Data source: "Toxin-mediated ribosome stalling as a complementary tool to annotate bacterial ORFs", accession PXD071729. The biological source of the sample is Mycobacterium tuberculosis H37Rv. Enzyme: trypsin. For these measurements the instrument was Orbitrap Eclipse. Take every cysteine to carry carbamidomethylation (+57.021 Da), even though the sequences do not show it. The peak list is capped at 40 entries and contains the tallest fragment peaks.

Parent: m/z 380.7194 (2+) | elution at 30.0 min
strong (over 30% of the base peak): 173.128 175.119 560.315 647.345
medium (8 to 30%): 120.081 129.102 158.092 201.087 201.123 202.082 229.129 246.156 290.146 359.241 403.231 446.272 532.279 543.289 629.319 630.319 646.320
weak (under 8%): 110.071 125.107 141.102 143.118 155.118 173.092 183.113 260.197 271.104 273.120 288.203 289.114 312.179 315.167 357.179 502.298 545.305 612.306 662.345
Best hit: LSNSLAR, probability 99%
Formula: C31H57N11O11
Calculated monoisotopic mass: 759.4239 Da
Share of listed intensity explained: 69%
Cleavages seen: 6 of 6
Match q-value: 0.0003
Protein: Aspartyl/glutamyl-tRNA(Asn/Gln) amidotransferase subunit B (gatB, P9WN61)
Taxon: Mycobacterium tuberculosis
Fragment matches: 647.345 is y6, 175.119 is y1, 560.315 is y5, 173.128 is a2, 446.272 is y4, 630.319 is y6-17, 246.156 is y2, 543.289 is y5-17, 229.129 is y2-17, 201.123 is b2, 158.092 is y1-17, 202.082 is int SN, 359.241 is y3, 271.104 is int SNS-18, 183.113 is b2-18, 315.167 is b3, 289.114 is int SNS